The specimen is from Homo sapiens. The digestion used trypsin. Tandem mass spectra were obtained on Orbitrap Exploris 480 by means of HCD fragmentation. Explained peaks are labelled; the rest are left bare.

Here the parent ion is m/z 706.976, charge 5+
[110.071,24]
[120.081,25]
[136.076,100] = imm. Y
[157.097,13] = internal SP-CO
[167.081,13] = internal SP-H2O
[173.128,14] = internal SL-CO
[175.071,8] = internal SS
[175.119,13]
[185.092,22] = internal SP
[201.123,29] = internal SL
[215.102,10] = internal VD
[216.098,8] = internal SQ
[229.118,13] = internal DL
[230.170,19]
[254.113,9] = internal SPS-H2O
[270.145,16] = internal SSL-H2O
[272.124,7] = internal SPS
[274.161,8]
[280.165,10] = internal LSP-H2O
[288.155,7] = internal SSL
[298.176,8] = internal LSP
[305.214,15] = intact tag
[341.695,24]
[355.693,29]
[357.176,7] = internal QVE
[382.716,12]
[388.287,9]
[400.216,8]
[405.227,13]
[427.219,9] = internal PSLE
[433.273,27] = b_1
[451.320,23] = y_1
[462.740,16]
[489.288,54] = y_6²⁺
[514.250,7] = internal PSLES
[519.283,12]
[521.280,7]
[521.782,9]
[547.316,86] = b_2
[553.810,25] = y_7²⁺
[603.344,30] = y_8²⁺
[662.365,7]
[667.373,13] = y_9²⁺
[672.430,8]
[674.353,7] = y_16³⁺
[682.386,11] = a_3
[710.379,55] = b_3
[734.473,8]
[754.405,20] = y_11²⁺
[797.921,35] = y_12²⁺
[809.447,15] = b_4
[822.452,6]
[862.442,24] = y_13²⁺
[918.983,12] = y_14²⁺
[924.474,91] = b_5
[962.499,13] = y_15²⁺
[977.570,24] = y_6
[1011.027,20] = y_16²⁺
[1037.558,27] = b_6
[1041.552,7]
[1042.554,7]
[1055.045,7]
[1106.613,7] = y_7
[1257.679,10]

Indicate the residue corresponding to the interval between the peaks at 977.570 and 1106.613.
Here the gap is 129.043, a match for glutamate (E) with its residue mass of 129.043.

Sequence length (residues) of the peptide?
Peptide length = 27 residues.

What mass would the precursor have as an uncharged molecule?
Subtract 1.00728 from the m/z and multiply the result by 5: 3529.844 Da.

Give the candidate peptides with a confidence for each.
(tmtpro)-QNYVDLVSSLSPSLESSSQVEPGTDRK(tmtpro) (confidence 0.99)

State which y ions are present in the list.
y1, y6, y7, y8, y9, y11, y12, y13, y14, y15 and y16.

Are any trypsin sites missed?
Yes, 1: after R26.

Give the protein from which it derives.
Enoyl-CoA delta isomerase 2 (ECI2, O75521), residues 109 to 135.

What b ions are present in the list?
b1, b2, b3, b4, b5 and b6.